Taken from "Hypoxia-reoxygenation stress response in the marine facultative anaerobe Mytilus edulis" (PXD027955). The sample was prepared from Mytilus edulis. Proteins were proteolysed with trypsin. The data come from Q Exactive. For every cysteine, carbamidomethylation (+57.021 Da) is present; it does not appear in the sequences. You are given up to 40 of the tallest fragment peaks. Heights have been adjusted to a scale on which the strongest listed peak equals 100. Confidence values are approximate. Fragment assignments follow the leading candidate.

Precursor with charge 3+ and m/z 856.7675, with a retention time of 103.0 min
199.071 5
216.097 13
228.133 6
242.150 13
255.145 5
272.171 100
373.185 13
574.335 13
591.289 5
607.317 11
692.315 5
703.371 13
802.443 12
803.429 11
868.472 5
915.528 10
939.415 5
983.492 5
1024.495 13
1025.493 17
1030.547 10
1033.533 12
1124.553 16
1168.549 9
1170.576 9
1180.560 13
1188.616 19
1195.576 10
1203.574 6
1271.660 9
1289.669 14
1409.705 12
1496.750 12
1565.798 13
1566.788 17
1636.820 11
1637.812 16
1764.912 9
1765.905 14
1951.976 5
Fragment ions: 574.335 (y4), 703.371 (y5 +E), 802.443 (y6 +V), 915.528 (y7 +L), 1030.547 (y8 +D), 1188.616 (y10 +GT), 1289.669 (y11 +T), 242.150 (b2 +LQ), 607.317 (b5 +VEH), 803.429 (b7 +PV), 1033.533 (b9 +TE), 1180.560 (b10 +M(ox)), 1271.660 (y11-H2O)
Possible identities:
1. LQVEHPVTEM(ox)VTGTDLVEWQIK (secure, 99%)
Formula: C114H182N28O37S; Precursor error: -5.2 ppm; Bond coverage: 12 of 21; Neutral mass: 2567.281 Da; Order not shown by the fragments: L1-Q2, V3-H5, P6-V7, T8-E9, G13-T14, W19-K22